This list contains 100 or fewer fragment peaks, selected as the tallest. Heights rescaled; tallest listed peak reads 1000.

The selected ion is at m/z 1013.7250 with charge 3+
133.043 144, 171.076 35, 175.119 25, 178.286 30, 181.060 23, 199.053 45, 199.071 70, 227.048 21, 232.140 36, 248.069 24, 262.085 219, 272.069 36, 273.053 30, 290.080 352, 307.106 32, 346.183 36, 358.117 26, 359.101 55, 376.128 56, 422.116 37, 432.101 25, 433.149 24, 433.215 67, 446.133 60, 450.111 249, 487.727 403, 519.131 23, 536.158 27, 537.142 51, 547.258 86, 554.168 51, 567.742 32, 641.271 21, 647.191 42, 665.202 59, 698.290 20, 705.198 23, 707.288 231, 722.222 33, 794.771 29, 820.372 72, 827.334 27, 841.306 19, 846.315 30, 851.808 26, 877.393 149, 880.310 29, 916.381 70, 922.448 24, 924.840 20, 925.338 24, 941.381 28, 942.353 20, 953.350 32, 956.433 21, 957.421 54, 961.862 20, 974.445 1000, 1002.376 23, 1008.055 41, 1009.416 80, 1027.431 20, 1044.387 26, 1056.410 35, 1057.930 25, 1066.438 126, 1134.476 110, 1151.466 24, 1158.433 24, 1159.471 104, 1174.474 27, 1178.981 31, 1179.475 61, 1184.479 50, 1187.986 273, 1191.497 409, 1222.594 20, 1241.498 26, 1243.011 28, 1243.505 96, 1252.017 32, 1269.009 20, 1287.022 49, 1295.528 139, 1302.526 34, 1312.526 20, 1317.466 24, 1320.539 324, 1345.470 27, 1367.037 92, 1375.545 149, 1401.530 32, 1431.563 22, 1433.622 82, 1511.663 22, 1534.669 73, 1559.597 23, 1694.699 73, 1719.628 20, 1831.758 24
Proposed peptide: C(+57.02)EC(+57.02)SQGWNGEHC(+57.02)TIEGC(+57.02)PGLC(+57.02)NSNGR
Probability: 99%
Other candidates: none
Modifications: carbamidomethylation on C1, carbamidomethylation on C3, carbamidomethylation on C12, carbamidomethylation on C17 and carbamidomethylation on C21
Explained intensity: 86%
Source protein: Teneurin-3 (TENM3, Q9P273)
Location: 727-752
Protein's organism: Homo sapiens
Precursor neutral mass: 3038.153 Da
Identified fragments: 175.119 -> y1, 232.140 -> y2, 346.183 -> y3, 433.215 -> y4, 547.258 -> y5, 707.288 -> y6, 820.372 -> y7, 877.393 -> y8, 974.445 -> y9, 487.727 -> y9 2+, 1134.476 -> y10, 567.742 -> y10 2+, 1191.497 -> y11, 1320.539 -> y12, 1433.622 -> y13, 1534.669 -> y14, 1694.699 -> y15, 1831.758 -> y16, 916.381 -> y16 2+, 1009.416 -> y18 2+, 1066.438 -> y19 2+, 1159.471 -> y20 2+, 1187.986 -> y21 2+, 1252.017 -> y22 2+, 1295.528 -> y23 2+, 1375.545 -> y24 2+, 290.080 -> b2, 450.111 -> b3, 537.142 -> b4, 665.202 -> b5, 722.222 -> b6, 1345.470 -> b11, 1719.628 -> b14, 924.840 -> b15 2+, 953.350 -> b16 2+, 956.433 -> y9-H2O, 957.421 -> y9-NH3, 1174.474 -> y11-NH3, 1302.526 -> y12-H2O, 1057.930 -> y19-NH3 2+, 1178.981 -> y21-H2O 2+, 1179.475 -> y21-NH3 2+, 1243.011 -> y22-H2O 2+, 1243.505 -> y22-NH3 2+, 1287.022 -> y23-NH3 2+, 1367.037 -> y24-NH3 2+, 1431.563 -> y25-NH3 2+, 272.069 -> b2-H2O, 432.101 -> b3-H2O, 519.131 -> b4-H2O, 647.191 -> b5-H2O, 705.198 -> b6-NH3, 794.771 -> b13-H2O 2+, 851.808 -> b14-NH3 2+, 1158.433 -> b20-NH3 2+, 133.043 -> a1, 262.085 -> a2, 422.116 -> a3, 1317.466 -> a11, 1008.055 -> p-NH3 3+, 248.069 -> internal-C(+57.02)S, 358.117 -> internal-C(+57.02)SQ-H2O, 376.128 -> internal-C(+57.02)SQ, 433.149 -> internal-C(+57.02)SQG, 925.338 -> b15 2+ iso1

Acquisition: The sample was prepared from Homo sapiens. Sample conditions: strain: U2OS; material: cells; genotype: overexpression of TMEM55B-GFP; extract: GFP immunoprecipitation, gel bands. Cleavage enzyme: trypsin. For these measurements the instrument was Orbitrap Fusion Lumos and fragmentation was done by HCD.